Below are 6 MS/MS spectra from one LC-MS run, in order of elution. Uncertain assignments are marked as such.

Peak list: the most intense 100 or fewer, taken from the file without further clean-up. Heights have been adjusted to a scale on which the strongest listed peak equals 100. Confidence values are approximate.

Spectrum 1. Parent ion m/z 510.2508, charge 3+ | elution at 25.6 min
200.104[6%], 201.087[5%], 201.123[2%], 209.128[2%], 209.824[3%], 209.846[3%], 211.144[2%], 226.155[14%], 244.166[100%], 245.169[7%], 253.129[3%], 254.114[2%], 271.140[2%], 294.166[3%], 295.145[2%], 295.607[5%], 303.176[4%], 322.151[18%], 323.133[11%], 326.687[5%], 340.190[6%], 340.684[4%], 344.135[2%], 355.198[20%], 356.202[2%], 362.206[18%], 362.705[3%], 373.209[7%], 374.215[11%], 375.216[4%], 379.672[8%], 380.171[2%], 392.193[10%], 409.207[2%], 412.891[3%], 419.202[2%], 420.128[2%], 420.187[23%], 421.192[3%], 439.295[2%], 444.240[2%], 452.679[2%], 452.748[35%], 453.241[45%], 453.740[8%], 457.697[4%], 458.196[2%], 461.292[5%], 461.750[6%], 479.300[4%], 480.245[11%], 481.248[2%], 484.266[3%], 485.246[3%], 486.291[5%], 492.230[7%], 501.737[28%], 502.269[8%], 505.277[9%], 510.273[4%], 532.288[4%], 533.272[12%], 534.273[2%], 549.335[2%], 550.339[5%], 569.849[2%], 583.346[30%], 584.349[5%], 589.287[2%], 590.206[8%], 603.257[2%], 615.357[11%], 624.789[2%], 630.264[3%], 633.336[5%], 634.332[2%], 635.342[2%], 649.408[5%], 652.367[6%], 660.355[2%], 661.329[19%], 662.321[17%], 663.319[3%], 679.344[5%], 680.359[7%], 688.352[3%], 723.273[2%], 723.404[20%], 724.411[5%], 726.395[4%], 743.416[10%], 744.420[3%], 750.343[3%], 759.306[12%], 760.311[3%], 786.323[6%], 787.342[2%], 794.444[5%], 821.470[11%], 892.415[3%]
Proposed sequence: RHT[Phospho]DPVQLQAAGR, 90%
Calculated mass: 1527.7307 Da | Precursor mass error: -0.1 ppm | Backbone bonds with an ion: 8 of 12
Assigned peaks:
ion	m/z
b2+	294.166
b5-H3PO4++	295.145
b4++	295.607
y3+	303.176
b5++	344.135
y4-H2O+	356.202
y4+	374.215
y4+ isotope	375.216
b7++	457.697
b7++ isotope	458.196
y9-NH3++	461.750
y5-NH3+	485.246
b4-H3PO4+	492.230
y5+	502.269
b5-H3PO4+	589.287
b4+	590.206
y6+	615.357
b6-H3PO4+	688.352
y7-NH3+	726.395
y7+	743.416
y7+ isotope	744.420
b6+	786.323

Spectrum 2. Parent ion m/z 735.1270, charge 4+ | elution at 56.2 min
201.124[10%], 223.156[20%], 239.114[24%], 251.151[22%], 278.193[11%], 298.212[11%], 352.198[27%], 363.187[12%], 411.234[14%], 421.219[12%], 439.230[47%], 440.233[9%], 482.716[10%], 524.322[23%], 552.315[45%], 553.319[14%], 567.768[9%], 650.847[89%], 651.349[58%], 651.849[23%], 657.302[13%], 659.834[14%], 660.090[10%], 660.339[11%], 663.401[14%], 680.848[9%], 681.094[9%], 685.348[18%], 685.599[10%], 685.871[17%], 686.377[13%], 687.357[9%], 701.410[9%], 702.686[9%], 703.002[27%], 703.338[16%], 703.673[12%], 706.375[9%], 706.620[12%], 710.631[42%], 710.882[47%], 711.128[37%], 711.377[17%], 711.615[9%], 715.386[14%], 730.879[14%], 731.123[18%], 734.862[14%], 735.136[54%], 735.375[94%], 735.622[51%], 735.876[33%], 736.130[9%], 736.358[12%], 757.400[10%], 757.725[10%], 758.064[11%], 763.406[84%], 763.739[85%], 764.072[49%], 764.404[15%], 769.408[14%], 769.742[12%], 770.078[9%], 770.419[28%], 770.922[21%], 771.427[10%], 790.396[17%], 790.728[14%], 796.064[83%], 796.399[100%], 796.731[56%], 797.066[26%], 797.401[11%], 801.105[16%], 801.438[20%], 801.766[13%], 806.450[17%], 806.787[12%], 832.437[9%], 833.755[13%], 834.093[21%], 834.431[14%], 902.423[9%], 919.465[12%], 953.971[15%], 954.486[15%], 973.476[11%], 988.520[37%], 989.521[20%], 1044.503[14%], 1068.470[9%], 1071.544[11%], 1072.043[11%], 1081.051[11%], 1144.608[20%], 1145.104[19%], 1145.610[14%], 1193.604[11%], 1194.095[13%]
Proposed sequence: VTTHIPQT[Phospho]PVRPETPNRTPSATLSEK, 60%; or VTTHIPQTPVRPET[Phospho]PNRTPSATLSEK, 30%
The peaks do not settle the modification site.
Assigned peaks, taking the likeliest candidate:
ion	m/z
b2+	201.124
THI internal	352.198
y3+	363.187
a4+	411.234
b4-H2O+	421.219
b4+	439.230
b4+ isotope	440.233
a5+	524.322
b5+	552.315
b5+ isotope	553.319
y12++	650.847
y12++ isotope	651.349
y12++ 2nd isotope	651.849
y23++++	659.834
y23++++ isotope	660.090
y23++++ 2nd isotope	660.339
parent-H3PO4++++	710.631
parent-H3PO4++++ isotope	710.882
parent-H3PO4++++ 2nd isotope	711.128
parent-H3PO4++++ 3rd isotope	711.377
parent-NH3++++	730.879
b14-H3PO4++	770.419
b14-H3PO4++ isotope	770.922
b14-H3PO4++ 2nd isotope	771.427
y21+++	796.064
y21+++ isotope	796.399
y21+++ 2nd isotope	796.731
y21+++ 3rd isotope	797.066
y8+	832.437
y22+++	833.755
y22+++ isotope	834.093
y22+++ 2nd isotope	834.431
b18-H2O++	1044.503
y19++	1081.051
y21-H3PO4++	1144.608
y21-H3PO4++ isotope	1145.104
y21-H3PO4++ 2nd isotope	1145.610
y21++	1193.604

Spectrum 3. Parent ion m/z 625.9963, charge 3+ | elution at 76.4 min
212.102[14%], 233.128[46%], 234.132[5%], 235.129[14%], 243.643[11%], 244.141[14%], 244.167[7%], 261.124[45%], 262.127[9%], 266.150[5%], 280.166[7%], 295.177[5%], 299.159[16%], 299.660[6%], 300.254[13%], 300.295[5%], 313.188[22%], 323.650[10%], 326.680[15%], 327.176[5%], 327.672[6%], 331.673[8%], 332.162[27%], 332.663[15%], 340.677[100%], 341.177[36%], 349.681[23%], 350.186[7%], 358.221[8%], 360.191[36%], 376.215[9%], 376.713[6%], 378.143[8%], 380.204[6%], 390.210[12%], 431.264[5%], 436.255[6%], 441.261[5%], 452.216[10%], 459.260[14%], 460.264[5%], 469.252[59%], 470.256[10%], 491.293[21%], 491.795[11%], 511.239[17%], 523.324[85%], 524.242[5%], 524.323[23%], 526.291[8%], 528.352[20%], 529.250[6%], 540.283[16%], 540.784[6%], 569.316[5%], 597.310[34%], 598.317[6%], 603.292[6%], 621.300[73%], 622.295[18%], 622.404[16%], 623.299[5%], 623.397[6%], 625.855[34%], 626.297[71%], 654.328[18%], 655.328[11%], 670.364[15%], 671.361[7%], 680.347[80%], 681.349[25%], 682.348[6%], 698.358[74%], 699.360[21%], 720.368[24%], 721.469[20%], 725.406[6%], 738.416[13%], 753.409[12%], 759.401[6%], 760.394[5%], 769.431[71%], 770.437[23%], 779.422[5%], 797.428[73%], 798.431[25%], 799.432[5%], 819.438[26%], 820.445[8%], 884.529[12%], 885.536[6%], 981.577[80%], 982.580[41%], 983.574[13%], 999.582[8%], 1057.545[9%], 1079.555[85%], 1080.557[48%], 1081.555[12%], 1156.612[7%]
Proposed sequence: RSPQQTVPYVVPLS[Phospho]PK, 99%
Calculated mass: 1874.9655 Da | Precursor mass error: +0.8 ppm | Backbone bonds with an ion: 9 of 15
Assigned peaks:
ion	m/z
PY-CO internal	233.128
PY-CO internal isotope	234.132
b4++	235.129
b2+	244.141
y2+	244.167
PY internal	261.124
PY internal isotope	262.127
b5++	299.159
b5++ isotope	299.660
y3-H3PO4+	313.188
b6-H2O++	340.677
b6-H2O++ isotope	341.177
b6++	349.681
b6++ isotope	350.186
VPY internal	360.191
PLS[Phospho] internal	378.143
b7-H2O++	390.210
a4+	441.261
VPYV internal	459.260
VPYV internal isotope	460.264
b4+	469.252
b4+ isotope	470.256
y9-H3PO4++	491.293
y9-H3PO4++ isotope	491.795
y5-H3PO4+	523.324
y5-H3PO4+ isotope	524.323
y9++	540.283
y9++ isotope	540.784
a5+	569.316
b5+	597.310
b5+ isotope	598.317
y5-H2O+	603.292
y5+	621.300
a6+	670.364
a6+ isotope	671.361
b6-H2O+	680.347
b6-H2O+ isotope	681.349
b6-H2O+ 2nd isotope	682.348
b6+	698.358
b6+ isotope	699.360
y6+	720.368
a7+	769.431
a7+ isotope	770.437
b7-H2O+	779.422
b7+	797.428
b7+ isotope	798.431
b7+ 2nd isotope	799.432
y7+	819.438
y7+ isotope	820.445
y8-H3PO4+	884.529
y8-H3PO4+ isotope	885.536
y9-H3PO4+	981.577
y9-H3PO4+ isotope	982.580
y9-H3PO4+ 2nd isotope	983.574
b9+	1057.545
y9+	1079.555
y9+ isotope	1080.557
y9+ 2nd isotope	1081.555
b10+	1156.612

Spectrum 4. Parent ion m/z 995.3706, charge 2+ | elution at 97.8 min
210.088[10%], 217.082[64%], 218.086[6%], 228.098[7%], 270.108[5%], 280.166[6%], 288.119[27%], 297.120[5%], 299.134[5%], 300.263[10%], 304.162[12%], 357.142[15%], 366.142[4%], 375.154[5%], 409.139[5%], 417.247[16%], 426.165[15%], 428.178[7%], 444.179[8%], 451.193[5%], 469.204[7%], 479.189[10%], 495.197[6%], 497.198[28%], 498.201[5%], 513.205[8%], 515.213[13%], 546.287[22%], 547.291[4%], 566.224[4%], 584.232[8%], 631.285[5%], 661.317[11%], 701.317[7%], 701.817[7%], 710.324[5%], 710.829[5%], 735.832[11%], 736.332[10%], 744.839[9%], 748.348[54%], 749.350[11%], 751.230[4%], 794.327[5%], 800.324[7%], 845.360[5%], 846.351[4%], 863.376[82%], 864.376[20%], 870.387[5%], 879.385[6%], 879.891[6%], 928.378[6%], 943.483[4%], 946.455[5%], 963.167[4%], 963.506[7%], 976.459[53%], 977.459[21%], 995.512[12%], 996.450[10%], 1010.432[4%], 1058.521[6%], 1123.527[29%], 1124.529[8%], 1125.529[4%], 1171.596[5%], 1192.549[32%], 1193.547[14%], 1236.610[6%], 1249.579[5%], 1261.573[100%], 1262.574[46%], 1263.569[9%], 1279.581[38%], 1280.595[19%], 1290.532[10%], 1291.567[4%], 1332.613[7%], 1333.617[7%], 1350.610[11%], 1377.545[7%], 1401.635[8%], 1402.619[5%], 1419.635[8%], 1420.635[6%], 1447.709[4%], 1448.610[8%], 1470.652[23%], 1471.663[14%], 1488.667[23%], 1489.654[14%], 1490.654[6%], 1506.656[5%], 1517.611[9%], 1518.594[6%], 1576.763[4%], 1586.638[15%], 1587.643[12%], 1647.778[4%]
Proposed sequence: TDASS[Phospho]ASS[Phospho]FLDSDELER, 98%
Calculated mass: 1988.7289 Da | Precursor mass error: -1.2 ppm | Backbone bonds with an ion: 14 of 16
Assigned peaks:
ion	m/z
b2+	217.082
b2+ isotope	218.086
b3-H2O+	270.108
b3+	288.119
y2+	304.162
b4-H2O+	357.142
b4+	375.154
y3+	417.247
b6-H3PO4+	515.213
y4+	546.287
y4+ isotope	547.291
y5+	661.317
y6+	748.348
y6+ isotope	749.350
y7-H2O+	845.360
y7-NH3+	846.351
y7+	863.376
y7+ isotope	864.376
y8+	976.459
y8+ isotope	977.459
y9+	1123.527
y9+ isotope	1124.529
y9+ 2nd isotope	1125.529
y10-H3PO4+	1192.549
y10-H3PO4+ isotope	1193.547
y11-H3PO4+	1279.581
y11-H3PO4+ isotope	1280.595
y10+	1290.532
y12-H3PO4+	1350.610
y11+	1377.545
y12+	1448.610
y13-H3PO4+	1517.611

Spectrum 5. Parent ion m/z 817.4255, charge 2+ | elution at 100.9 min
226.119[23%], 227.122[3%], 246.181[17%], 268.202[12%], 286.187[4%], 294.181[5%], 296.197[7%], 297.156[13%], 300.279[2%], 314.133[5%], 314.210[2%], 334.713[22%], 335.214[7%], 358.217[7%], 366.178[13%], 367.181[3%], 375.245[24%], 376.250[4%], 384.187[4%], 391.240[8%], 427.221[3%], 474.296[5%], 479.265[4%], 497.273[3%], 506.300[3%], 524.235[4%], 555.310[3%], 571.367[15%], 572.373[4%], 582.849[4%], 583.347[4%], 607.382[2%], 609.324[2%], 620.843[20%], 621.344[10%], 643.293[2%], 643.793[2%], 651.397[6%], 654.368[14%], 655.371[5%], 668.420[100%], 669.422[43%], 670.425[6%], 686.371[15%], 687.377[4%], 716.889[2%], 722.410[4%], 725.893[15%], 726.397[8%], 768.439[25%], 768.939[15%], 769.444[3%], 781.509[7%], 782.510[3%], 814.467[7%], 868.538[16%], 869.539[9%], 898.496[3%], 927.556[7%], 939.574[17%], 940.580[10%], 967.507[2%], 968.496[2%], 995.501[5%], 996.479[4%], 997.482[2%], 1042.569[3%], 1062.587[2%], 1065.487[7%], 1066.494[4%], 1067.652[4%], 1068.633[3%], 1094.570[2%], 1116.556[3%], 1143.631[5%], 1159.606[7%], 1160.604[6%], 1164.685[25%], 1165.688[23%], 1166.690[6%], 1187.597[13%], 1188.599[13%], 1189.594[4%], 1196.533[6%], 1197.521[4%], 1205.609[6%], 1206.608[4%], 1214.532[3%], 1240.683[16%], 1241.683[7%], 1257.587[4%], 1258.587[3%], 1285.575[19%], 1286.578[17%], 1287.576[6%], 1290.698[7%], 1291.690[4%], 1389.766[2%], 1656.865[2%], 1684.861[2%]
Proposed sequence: LS[Phospho]LPTDLKPDLDVK, 99%
Calculated mass: 1632.8376 Da | Precursor mass error: -0.7 ppm | Backbone bonds with an ion: 8 of 13
Assigned peaks:
ion	m/z
y2+	246.181
b3-H3PO4+	296.197
PTD internal	314.133
a3+	366.178
a3+ isotope	367.181
LPTD internal	427.221
y4+	474.296
b6-H3PO4+	609.324
y11++	620.843
y11++ isotope	621.344
y6+	686.371
y6+ isotope	687.377
b7-H3PO4+	722.410
parent-H3PO4++	768.439
parent-H3PO4++ isotope	768.939
parent-H3PO4++ 2nd isotope	769.444
y7+	814.467
y8+	927.556
y9+	1042.569
b10-H3PO4+	1062.587
y10+	1143.631
y11+	1240.683
y11+ isotope	1241.683
b12-H3PO4+	1290.698
b12-H3PO4+ isotope	1291.690
b13-H3PO4+	1389.766

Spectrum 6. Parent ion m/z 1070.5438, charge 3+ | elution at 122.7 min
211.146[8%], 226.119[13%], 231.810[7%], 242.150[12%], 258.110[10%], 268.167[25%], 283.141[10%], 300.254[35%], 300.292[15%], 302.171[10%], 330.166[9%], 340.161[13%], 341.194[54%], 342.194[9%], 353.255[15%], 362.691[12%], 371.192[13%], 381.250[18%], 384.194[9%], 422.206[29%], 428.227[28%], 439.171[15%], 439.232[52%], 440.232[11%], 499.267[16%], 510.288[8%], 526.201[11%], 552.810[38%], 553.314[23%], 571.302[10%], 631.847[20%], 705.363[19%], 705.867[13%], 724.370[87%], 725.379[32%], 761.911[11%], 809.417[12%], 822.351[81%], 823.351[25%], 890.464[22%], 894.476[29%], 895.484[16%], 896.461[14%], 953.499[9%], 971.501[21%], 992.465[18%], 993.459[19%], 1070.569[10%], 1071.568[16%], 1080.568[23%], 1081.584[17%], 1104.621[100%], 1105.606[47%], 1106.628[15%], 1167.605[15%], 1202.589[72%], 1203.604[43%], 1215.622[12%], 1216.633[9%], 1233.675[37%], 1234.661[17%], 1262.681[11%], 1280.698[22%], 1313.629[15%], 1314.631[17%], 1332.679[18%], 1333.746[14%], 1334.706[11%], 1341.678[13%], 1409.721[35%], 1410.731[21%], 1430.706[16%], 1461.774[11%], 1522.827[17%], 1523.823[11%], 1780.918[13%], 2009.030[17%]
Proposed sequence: GPGQVPTATSALSLELQEVEPLGLPQASPS[Phospho]R, 98%
Calculated mass: 3208.6017 Da | Precursor mass error: +2.5 ppm | Backbone bonds with an ion: 15 of 30
Assigned peaks:
ion	m/z
PL internal	211.146
PQ internal	226.119
LQ internal	242.150
QE internal	258.110
PLG internal	268.167
PGQ internal	283.141
SLE internal	330.166
b4+	340.161
y3-H3PO4+	341.194
y3-H3PO4+ isotope	342.194
y7-H3PO4++	362.691
ELQ internal	371.192
PLGL internal	381.250
b5-NH3+	422.206
y4-H3PO4+	428.227
y3+	439.171
b5+	439.232
b5+ isotope	440.232
y5-H3PO4+	499.267
y4+	526.201
y11-H3PO4++	552.810
y11-H3PO4++ isotope	553.314
y7-H3PO4+	724.370
y7-H3PO4+ isotope	725.379
b9+	809.417
y7+	822.351
y7+ isotope	823.351
y9-H3PO4+	894.476
y9-H3PO4+ isotope	895.484
b10+	896.461
y9+	992.465
b12+	1080.568
y11-H3PO4+	1104.621
b13+	1167.605
y11+	1202.589
y12-H3PO4+	1233.675
b14-H2O+	1262.681
b14+	1280.698
y12-H2O+	1313.629
y12-NH3+	1314.631
b15+	1409.721
b15+ isotope	1410.731
y13+	1430.706
y14-H3PO4+	1461.774
b16+	1522.827
b16+ isotope	1523.823

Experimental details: Taxonomy: Homo sapiens. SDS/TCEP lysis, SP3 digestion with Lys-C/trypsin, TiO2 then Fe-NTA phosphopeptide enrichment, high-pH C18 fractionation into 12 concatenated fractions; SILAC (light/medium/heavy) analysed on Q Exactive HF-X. The sample: strain: Jurkat (CD22BBz CAR clone) co-incubated with NALM6; material: cells; time: 15 min co-incubation; extract: phosphopeptides (TiO2 and Fe-NTA enrichment); fraction: high pH fraction 5. Proteins were proteolysed with trypsin. Note that the data were acquired on Q Exactive HF-X with HCD fragmentation.